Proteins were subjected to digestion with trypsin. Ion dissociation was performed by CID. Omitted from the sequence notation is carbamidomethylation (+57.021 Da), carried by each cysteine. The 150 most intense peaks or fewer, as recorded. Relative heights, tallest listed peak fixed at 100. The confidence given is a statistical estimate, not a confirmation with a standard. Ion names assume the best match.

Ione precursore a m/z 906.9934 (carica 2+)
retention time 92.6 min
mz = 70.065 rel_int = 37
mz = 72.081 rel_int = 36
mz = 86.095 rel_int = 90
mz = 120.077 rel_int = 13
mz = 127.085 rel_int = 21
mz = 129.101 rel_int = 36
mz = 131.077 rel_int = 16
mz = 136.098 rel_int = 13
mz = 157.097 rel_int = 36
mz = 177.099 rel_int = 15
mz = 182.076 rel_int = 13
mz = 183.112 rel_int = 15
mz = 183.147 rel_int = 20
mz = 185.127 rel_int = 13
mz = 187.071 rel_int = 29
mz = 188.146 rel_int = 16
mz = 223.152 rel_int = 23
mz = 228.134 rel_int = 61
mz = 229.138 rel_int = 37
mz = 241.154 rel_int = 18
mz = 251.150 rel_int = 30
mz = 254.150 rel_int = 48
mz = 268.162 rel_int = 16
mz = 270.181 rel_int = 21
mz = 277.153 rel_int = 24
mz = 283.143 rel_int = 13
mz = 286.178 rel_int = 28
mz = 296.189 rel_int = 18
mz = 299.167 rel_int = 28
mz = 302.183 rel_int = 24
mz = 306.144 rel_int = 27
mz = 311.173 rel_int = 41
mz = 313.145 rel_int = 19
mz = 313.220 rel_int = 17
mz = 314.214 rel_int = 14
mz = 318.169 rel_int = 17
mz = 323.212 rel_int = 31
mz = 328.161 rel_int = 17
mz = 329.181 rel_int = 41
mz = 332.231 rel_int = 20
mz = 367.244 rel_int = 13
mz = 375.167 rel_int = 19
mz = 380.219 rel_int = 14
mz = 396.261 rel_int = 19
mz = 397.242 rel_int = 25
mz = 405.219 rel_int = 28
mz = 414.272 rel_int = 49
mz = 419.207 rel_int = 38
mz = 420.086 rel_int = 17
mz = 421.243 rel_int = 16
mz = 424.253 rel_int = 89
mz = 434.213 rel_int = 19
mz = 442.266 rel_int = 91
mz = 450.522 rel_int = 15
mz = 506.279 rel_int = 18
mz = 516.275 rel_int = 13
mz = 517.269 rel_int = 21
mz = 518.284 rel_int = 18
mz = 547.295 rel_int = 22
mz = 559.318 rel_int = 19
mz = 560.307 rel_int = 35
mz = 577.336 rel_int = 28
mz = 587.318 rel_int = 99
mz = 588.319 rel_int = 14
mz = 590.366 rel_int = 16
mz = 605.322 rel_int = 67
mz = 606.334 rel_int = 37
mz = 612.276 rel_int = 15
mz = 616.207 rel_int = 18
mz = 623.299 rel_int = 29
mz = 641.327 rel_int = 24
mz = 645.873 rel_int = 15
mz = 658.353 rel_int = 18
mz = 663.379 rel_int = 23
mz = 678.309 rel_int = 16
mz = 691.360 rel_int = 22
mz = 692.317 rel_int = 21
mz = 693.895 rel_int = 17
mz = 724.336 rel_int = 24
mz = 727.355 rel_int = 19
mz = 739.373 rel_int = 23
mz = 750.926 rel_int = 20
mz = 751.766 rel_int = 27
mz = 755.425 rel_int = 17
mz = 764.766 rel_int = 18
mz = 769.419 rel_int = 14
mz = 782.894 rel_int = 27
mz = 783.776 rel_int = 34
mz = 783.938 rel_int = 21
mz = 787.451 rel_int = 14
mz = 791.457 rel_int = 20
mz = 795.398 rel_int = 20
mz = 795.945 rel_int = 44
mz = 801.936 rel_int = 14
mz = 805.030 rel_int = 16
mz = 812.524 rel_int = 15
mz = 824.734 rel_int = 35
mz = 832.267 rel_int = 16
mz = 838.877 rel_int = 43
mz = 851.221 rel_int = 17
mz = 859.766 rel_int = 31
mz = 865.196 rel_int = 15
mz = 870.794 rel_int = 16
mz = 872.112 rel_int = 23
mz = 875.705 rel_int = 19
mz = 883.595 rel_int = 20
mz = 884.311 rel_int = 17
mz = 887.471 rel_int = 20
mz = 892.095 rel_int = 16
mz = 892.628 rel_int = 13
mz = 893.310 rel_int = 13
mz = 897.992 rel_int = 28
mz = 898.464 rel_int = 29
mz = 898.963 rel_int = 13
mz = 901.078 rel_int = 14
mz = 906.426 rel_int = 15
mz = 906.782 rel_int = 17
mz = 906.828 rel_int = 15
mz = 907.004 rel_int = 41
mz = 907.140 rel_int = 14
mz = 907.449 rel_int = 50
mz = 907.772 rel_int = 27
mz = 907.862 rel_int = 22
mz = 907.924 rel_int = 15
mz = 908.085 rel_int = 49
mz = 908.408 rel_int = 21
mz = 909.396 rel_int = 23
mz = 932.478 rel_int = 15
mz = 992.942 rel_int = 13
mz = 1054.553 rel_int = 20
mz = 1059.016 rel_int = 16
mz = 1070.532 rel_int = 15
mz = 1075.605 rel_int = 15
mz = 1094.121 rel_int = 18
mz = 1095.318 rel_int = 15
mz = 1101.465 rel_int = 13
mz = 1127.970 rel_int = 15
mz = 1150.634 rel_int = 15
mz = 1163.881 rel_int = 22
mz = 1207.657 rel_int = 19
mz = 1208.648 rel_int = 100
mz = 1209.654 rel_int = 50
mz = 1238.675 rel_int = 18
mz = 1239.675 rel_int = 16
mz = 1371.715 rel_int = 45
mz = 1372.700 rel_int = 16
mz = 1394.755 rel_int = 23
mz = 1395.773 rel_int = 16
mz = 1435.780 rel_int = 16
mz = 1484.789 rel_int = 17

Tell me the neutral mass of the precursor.
It is 1811.972 Da, since (m/z − 1.00728) × 2 gives that value.

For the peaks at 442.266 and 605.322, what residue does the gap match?
Observed 163.056, residue mass 163.063, matched to tyrosine (Y).

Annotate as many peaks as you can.
y11 at 1208.648, b6-H2O at 587.318, b5 at 442.266, immonium L/I at 86.095, b5-H2O at 424.253, b6 at 605.322, b3 at 228.134, y11 isotope at 1209.654, a5 at 414.272, y12 at 1371.715, b15-H2O++ at 795.945, b4-H2O at 311.173, b4 at 329.181, y4 at 419.207, immonium P at 70.065, immonium V at 72.081, a2 at 129.101, b2 at 157.097, parent-NH3++ at 898.464, y2-H2O at 187.071, parent-H2O++ at 897.992, int. ATL at 286.178, a6 at 577.336, b13 at 1394.755, y10-H2O++ at 547.295, y5 at 518.284, y13 at 1484.789, y3 at 318.169, b9 at 932.478, b6-H2O isotope at 588.319, parent-NH3++ isotope at 898.963

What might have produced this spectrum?
GVATLYPETIHIVTLAD
ID confidence: almost certain, 99%

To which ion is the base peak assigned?
m/z 1208.648 is due to y11, that is, the last 11 residues (PETIHIVTLAD), charge 1+.

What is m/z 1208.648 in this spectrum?
Peak m/z 1208.648 -> y11: the last 11 residues (PETIHIVTLAD), charge 1+.

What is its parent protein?
C4-dicarboxylate ABC transporter substrate-binding protein (imp, I3R8S8), residues 140 to 156.

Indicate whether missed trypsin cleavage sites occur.
No, none.